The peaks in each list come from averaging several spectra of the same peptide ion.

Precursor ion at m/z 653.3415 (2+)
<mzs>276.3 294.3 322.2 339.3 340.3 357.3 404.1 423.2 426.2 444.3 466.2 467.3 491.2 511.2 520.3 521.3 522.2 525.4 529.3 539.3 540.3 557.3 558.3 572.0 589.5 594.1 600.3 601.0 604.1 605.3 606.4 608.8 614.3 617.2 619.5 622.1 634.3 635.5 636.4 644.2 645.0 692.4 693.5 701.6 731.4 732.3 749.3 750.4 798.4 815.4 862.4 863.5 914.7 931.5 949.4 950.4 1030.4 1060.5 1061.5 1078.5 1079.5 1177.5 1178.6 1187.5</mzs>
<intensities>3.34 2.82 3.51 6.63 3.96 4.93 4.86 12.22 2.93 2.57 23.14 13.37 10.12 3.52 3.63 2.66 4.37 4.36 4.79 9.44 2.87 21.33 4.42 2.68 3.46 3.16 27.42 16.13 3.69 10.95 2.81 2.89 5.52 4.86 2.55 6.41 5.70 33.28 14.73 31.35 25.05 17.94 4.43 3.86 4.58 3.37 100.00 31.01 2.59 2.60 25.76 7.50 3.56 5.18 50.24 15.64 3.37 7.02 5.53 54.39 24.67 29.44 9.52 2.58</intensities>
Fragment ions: 404.1 y4 | 491.2 y5 | 605.3 y6 | 692.4 y7 | 749.3 y8 | 862.4 y9 | 949.4 y10 | 1078.5 y11 | 1177.5 y12 | 357.3 b3 | 444.3 b4 | 557.3 b5 | 614.3 b6 | 815.4 b8 | 1030.4 b11 | 731.4 y8-H2O | 466.2 y10-H2O^2+ | 1060.5 y11-H2O | 339.3 b3-H2O | 426.2 b4-H2O | 539.3 b5-H2O | 798.4 b8-NH3 | 529.3 a5 | 644.2 parent-H2O^2+ | 558.3 b5 M+1 | 606.4 y6 M+1 | 693.5 y7 M+1 | 750.4 y8 M+1 | 863.5 y9 M+1 | 950.4 y10 M+1 | 1079.5 y11 M+1 | 1178.6 y12 M+1
Peptide: KVESLGSNSGATR
Match probability: 0.99
Chemical formula: C52H92N18O21 | Monoisotopic mass: 1304.6684 Da | Explained intensity: 69% | Protein: Peptidyl-prolyl cis-trans isomerase (ppi1, P18253) | Position in protein: 139-151 | Species: Schizosaccharomyces pombe | Order taken from the database: G10-A11, T12-R13

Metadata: Sampled organism(s): Schizosaccharomyces pombe. The spectra were recorded with CID fragmentation. Fragment masses are of low resolution, good to about 0.5 m/z.